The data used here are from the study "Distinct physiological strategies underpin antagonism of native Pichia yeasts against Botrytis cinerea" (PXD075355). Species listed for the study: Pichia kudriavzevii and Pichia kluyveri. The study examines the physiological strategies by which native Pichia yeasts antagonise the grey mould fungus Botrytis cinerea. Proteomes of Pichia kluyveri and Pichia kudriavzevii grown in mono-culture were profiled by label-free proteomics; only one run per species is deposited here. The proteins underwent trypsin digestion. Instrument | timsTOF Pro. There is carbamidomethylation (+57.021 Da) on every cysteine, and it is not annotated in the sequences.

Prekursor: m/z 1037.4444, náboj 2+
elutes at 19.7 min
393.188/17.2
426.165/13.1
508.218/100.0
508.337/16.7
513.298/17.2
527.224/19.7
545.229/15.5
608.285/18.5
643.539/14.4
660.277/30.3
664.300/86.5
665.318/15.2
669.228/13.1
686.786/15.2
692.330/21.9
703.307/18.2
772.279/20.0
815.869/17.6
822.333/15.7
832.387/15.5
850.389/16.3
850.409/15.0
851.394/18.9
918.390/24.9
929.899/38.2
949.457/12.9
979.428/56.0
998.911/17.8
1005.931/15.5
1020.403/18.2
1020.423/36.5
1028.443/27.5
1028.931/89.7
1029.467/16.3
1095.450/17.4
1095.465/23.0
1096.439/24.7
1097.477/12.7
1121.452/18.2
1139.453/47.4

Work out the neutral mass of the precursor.
By the relation M = (m/z − 1.00728) × 2, M is 2072.874 Da.

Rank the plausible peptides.
TNQNSNYLCEWGVDM(ox)AR (confidence 0.99)

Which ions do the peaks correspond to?
393.188 [y3], 508.218 [y4], 527.224 [b5-H2O], 545.229 [b5], 664.300 [y6], 822.333 [b7], 832.387 [y7-H2O], 850.389 [y7], 918.390 [b8-NH3], 929.899 [y15++], 979.428 [y8], 1028.443 [precursor-H2O++], 1028.931 [precursor-NH3++], 1095.450 [b9], 1121.452 [y9-H2O], 1139.453 [y9]